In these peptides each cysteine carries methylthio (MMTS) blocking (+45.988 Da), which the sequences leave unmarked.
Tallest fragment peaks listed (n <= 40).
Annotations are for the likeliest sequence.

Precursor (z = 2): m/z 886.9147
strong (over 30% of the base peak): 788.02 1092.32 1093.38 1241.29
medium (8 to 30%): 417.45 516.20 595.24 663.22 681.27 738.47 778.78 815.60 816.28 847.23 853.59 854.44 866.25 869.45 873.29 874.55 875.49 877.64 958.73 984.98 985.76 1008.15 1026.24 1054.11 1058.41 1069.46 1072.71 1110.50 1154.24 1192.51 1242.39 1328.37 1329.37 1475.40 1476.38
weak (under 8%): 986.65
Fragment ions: y5 = 595.24 | b6-H2O = 663.22 | b6 = 681.27 | y13++ = 738.47 | y14++ = 788.02 | y8 = 866.25 | parent-H2O++ = 877.64 | y10 = 1092.32 | y10 M+1 = 1093.38 | y11 = 1241.29 | y11 M+1 = 1242.39 | y12 = 1328.37 | y12 M+1 = 1329.37 | y13 = 1475.40 | y13 M+1 = 1476.38
Call: VVVFSCPEGTIFDDAK (99%)
Modifications: only the fixed ones
Elemental formula: C79H121N17O25S2
Calculated monoisotopic mass: 1771.8161 Da
Bonds covered: 7 of 15
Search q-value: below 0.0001
Protein match: Chitin-binding type-2 domain-containing protein (BEMITA_LOCUS10246, A0A9P0ACS8)
Protein's organism: Bemisia tabaci
Observed mass: 1771.815 Da
Residues the ladder does not order: P7-E8, G9-I11, F12-K16

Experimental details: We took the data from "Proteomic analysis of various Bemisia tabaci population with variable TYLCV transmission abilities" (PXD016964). The sample was obtained from Bemisia tabaci. The sample: material: whole adult insects; medium: cotton seedlings. Protein cleavage by trypsin. Recorded on LTQ Orbitrap Velos. Expect fragment mass errors of up to 0.5 m/z.